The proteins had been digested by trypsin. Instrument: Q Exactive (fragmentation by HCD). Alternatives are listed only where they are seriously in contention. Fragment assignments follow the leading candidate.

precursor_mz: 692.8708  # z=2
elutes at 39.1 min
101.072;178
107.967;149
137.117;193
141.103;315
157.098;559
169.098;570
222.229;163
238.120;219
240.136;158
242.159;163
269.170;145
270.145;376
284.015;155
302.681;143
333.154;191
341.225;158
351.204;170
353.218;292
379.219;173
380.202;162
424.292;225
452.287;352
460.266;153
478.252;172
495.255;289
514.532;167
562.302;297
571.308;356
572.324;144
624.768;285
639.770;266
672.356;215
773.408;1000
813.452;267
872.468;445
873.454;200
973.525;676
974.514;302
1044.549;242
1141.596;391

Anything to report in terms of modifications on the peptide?
Yes. Modification(s): a heavy SILAC label on K13.

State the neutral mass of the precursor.
Result 1383.727 Da; calc: (m/z − 1.00728) × 2.

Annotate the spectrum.
269.17 -> y2 | 672.36 -> y5 | 773.41 -> y6 | 872.47 -> y7 | 973.53 -> y8 | 1044.55 -> y9 | 1141.60 -> y10 | 571.31 -> y10²⁺ | 157.10 -> b2 | 137.12 -> y1-H2O | 379.22 -> y3-H2O | 380.20 -> y3-NH3 | 478.25 -> y8-H2O²⁺ | 562.30 -> y10-H2O²⁺ | 495.26 -> b6-H2O | 141.10 -> PA-CO internal | 169.10 -> PA internal | 270.15 -> PAT internal | 101.07 -> imm Q

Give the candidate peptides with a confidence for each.
  VGSPATVTFQQNK(+8.01) 99%

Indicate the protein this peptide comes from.
Nucleosome-remodeling factor subunit BPTF (BPTF, Q12830), residues 2096 to 2108.